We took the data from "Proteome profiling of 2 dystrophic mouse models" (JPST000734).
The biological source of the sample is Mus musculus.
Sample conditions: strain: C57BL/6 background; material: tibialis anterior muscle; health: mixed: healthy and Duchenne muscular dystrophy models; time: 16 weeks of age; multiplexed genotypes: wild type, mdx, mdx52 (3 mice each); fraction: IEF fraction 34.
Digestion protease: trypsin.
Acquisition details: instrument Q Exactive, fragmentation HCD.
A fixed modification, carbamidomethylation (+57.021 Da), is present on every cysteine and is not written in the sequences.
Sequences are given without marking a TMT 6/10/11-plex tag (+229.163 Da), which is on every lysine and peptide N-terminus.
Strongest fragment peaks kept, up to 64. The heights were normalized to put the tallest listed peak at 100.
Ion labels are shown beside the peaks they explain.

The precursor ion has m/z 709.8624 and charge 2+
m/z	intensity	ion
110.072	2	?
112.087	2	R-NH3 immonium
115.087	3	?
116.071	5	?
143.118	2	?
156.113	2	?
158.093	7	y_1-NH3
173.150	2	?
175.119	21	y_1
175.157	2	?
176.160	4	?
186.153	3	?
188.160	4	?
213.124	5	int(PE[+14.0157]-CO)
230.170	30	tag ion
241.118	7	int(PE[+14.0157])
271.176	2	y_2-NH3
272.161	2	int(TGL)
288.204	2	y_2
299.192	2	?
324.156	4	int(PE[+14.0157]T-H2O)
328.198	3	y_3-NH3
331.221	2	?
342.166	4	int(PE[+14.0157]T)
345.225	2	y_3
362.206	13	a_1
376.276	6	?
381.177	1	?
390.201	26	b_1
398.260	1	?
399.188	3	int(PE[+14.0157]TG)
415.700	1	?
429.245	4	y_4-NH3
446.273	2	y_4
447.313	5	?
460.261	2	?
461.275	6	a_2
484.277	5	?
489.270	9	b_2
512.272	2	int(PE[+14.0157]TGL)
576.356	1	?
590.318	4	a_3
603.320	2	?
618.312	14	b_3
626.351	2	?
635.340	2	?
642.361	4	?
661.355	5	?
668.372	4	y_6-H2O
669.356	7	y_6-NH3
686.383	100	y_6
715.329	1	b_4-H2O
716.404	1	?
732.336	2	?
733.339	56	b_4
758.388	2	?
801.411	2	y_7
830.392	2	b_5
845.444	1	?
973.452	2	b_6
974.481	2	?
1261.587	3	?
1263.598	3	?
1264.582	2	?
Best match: CVEDPE[+14.0157]TGLR
Conf.: 90%
Precursor mass error: +2.0 ppm; Intensity explained: 80%; Backbone bonds with an ion: 9 of 9; Protein match: Plectin (Plec, Q9QXS1); Neutral mass: 1417.710 Da; Order not fixed by the main ion series: none